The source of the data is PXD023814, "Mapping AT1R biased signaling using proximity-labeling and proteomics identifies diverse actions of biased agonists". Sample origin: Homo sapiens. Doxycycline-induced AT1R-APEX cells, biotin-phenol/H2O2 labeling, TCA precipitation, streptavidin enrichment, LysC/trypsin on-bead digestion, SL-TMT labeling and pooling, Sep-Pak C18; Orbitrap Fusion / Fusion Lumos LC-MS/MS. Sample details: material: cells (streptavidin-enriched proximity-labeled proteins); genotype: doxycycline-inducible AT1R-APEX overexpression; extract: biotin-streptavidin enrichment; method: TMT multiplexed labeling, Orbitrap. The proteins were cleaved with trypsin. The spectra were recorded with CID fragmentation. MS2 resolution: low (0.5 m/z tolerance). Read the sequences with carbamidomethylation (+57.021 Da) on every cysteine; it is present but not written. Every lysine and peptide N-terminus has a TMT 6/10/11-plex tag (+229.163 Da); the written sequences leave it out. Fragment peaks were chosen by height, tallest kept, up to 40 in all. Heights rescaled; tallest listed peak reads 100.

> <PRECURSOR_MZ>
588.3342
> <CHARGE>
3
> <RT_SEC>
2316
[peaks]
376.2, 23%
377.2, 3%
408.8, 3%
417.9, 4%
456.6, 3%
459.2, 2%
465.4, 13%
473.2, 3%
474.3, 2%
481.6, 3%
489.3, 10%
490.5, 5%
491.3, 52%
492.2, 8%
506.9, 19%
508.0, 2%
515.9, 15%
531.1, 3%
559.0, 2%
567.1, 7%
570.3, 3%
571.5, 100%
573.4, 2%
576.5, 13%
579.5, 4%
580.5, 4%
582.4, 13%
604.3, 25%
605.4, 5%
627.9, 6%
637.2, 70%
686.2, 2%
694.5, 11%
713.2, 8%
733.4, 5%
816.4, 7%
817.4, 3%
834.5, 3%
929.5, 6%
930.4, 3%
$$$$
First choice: PESSSVLTELDK
Posterior probability: 99%
PTMs: only the fixed ones
Chemical formula: C71[13C]8H133N15[15N]2O27
Calculated monoisotopic mass: 1761.9766 Da
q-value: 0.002
Protein: Inositol-tetrakisphosphate 1-kinase (ITPK1, Q13572)
Location: 238-249
Observed mass: 1761.981 Da
What each peak is:
mz,ion
376.2,y1
377.2,y1 13C
465.4,b7^2 or y6-H2O^2
491.3,y2
492.2,y2 13C
506.9,b8-H2O^2
515.9,b8^2
571.5,b9-H2O^2
582.4,parent-H2O^3
604.3,y3
605.4,y3 13C
637.2,b10^2
694.5,b11^2
733.4,y4
834.5,y5
929.5,b7
930.4,b7 13C